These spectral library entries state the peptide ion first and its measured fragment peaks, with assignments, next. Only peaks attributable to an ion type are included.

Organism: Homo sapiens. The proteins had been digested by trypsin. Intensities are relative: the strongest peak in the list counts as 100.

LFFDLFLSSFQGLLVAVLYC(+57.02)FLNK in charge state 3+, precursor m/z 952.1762
[
261.16  22 [b2+]
374.24  11 [y3+]
410.17  10 [FFD internal]
489.27  13 [DLFL internal]
521.31  19 [y4+]
523.25  25 [b4+]
608.34  17 [a5+]
636.34  33 [b5+]
681.33  68 [y5+]
783.41  35 [b6+]
844.40  100 [y6+]
896.49  25 [b7+]
957.48  74 [y7+]
983.52  21 [b8+]
1056.55  33 [y8+]
1070.55  9 [b9+]
1127.58  80 [y9+]
1226.66  49 [y10+]
1402.71  31 [b12+]
1509.85  9 [y13+]
1515.78  32 [b13+]
1628.87  19 [b14+]
1798.97  15 [b16+]
]
Confidence: 99%